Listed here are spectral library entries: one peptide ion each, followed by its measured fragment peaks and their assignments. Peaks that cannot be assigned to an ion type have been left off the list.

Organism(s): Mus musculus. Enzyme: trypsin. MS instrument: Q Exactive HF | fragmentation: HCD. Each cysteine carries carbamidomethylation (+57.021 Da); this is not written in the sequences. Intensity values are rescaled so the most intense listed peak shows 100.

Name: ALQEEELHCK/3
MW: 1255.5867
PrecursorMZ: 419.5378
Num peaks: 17
110.072 56 Imm-H
129.103 66 y1-H2O
130.087 18 y1-NH3
133.043 5 Imm-C(cam)
147.113 21 y1
157.134 100 a2
185.129 16 b2
289.133 8 y2-H2O
290.117 6 y2-NH3
307.144 42 y2
380.194 6 int(ELH)
444.203 19 y3
527.736 7 y8-H2O++
557.288 9 y4
668.319 5 y5-H2O
686.329 5 y5
815.373 5 y6
Confidence in the match: 99%

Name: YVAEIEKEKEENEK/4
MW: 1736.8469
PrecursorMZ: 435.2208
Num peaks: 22
129.103 37 y1-H2O
130.087 8 y1-NH3
136.076 100 Imm-Y
147.113 11 y1
235.144 23 a2
258.145 7 y2-H2O
263.139 3 b2
276.155 3 y2
390.198 5 y3
500.271 3 int(EIEK)
501.231 3 y4-H2O
517.262 4 y8++
519.242 4 y4
572.779 3 y9-H2O++
581.783 4 y9++
638.327 4 y10++
648.284 6 y5
693.841 3 y11-H2O++
776.381 6 y6
887.412 5 y7-H2O
905.422 8 y7
1033.520 5 y8
Confidence in the match: 99%

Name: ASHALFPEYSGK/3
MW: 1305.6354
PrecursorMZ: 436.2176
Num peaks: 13
110.072 16 Imm-H
120.081 60 Imm-F
129.103 43 y1-H2O
130.087 19 y1-NH3
136.076 100 Imm-Y
147.113 21 y1
204.134 7 y2
291.166 5 y3
296.136 6 b3
367.173 8 b4
454.230 7 y4
480.257 5 b5
583.268 10 y5
Confidence in the match: 90%

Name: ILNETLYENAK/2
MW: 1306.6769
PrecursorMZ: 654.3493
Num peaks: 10
129.103 100 y1-H2O
130.087 78 y1-NH3
147.113 63 y1
199.181 20 a2
200.140 10 y2-H2O
201.124 14 y2-NH3
218.150 30 y2
227.176 7 b2
332.194 6 y3
624.300 7 y5
Confidence in the match: 99%